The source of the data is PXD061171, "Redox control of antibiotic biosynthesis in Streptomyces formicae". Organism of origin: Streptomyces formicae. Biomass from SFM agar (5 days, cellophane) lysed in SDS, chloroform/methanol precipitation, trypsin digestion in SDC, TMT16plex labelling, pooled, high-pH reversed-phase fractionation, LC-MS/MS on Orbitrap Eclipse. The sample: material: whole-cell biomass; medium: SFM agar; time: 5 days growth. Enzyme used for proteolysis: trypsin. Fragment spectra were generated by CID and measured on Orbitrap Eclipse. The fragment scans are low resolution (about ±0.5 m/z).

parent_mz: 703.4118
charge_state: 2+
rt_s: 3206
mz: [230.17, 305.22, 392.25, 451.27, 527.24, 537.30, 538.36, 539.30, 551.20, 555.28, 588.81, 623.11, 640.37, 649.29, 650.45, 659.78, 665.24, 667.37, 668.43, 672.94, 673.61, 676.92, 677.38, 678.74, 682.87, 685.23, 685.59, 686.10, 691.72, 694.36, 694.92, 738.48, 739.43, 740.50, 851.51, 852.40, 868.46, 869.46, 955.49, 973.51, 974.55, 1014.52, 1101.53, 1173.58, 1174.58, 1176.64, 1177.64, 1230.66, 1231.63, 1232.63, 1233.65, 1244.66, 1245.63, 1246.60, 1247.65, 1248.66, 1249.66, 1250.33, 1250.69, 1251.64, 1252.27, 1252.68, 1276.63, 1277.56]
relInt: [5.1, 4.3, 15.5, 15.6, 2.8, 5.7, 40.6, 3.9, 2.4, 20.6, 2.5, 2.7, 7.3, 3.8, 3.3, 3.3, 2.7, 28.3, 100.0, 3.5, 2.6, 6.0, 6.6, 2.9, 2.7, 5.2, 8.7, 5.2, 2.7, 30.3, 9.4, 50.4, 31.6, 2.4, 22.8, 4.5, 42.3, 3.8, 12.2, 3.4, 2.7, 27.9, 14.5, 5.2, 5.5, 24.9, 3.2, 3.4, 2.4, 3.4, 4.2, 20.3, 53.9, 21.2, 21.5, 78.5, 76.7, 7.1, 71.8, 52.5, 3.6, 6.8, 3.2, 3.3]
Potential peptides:
1) (tmtpro)-SYIAESK(tmtpro) (high, 99%)
Modified residues: a TMTpro tag on the N-terminus and a TMTpro tag on K7; Precursor mass error: -1.4 ppm; Intensity explained: 42%; Bonds covered: 6 of 6; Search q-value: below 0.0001; Taxon: Streptomyces formicae
Ion assignments:
| m/z | ion |
|---|---|
| 668.43 | b3 |
| 738.48 | y4 |
| 868.46 | b5 |
| 538.36 | y2 |
| 694.36 | parent-H2O 2+ |
| 667.37 | y3 |
| 1014.52 | y6 |
| 851.51 | y5 |
| 555.28 | b2 |
| 451.27 | y1 |
| 392.25 | b1 |
| 955.49 | b6 |
| 640.37 | a3 |
| 537.30 | b2-H2O |
| 852.40 | y5 isotope |
| 539.30 | y2 isotope |
| 649.29 | y3-H2O |
| 869.46 | b5 isotope |
| 527.24 | a2 |